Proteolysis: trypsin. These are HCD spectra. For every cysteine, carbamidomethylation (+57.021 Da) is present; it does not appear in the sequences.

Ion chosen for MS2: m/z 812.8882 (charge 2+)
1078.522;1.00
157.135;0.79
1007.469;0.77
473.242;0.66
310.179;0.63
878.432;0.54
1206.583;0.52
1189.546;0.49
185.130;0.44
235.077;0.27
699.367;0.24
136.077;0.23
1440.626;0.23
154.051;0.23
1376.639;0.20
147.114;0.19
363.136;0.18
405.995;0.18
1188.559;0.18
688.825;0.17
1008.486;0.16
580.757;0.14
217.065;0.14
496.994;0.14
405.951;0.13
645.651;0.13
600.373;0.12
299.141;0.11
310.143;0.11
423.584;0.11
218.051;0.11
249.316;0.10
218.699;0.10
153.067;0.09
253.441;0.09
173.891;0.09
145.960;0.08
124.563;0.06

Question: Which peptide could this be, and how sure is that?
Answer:
1. AISM[Oxidation]QAEEYLYYK (0.99)

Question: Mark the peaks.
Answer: 136.077 [imm Y], 147.114 [y1], 157.135 [a2], 185.130 [b2], 217.065 [internal SM[Oxidation]-H2O], 235.077 [internal SM[Oxidation]], 310.179 [y2], 363.136 [internal SM[Oxidation]Q], 473.242 [y3], 878.432 [y6], 1007.469 [y7], 1078.522 [y8], 1188.559 [y9-H2O], 1189.546 [y9-NH3], 1206.583 [y9], 1376.639 [y11-CH4SO], 1440.626 [y11]

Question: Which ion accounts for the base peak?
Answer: m/z 1078.522 is assigned as y8, that is, the last 8 residues (AEEYLYYK), charge 1+.